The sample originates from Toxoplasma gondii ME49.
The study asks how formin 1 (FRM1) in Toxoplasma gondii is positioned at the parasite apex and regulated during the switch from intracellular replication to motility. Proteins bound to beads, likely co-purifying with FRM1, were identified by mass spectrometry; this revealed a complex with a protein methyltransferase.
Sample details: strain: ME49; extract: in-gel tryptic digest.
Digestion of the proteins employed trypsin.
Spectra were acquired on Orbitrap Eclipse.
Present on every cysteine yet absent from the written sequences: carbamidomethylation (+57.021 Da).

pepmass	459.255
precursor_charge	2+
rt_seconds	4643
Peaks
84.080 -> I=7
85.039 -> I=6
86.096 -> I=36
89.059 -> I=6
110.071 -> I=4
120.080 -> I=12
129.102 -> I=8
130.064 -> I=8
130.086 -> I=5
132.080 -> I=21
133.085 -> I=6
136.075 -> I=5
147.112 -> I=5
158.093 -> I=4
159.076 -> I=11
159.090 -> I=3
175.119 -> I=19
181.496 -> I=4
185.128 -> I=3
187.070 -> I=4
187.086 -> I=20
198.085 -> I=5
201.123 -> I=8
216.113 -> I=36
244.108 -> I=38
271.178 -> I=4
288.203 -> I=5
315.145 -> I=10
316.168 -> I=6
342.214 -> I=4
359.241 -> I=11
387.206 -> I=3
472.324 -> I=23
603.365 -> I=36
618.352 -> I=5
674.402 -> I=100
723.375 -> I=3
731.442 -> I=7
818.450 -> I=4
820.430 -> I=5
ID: GWAMLALR
Confidence in the match: secure
Formula: C42H68N12O9S
Calculated mass: 916.4953 Da
From protein: Activating signal cointegrator 1 complex subunit 3 family 1 ASCC3L1, putative (TGME49_223390, S8G5E6)
Location: 1157-1164
Interpreted peaks: 86.096: imm(L/I) | 158.093: y1-NH3 | 159.090: imm(W) | 175.119: y1 | 185.128: int. LA | 216.113: a2 | 244.108: b2 | 271.178: y2-NH3 | 288.203: y2 | 315.145: b3 | 316.168: int. AML | 342.214: y3-NH3 | 359.241: y3 | 387.206: int. AMLA | 472.324: y4 | 603.365: y5 | 674.402: y6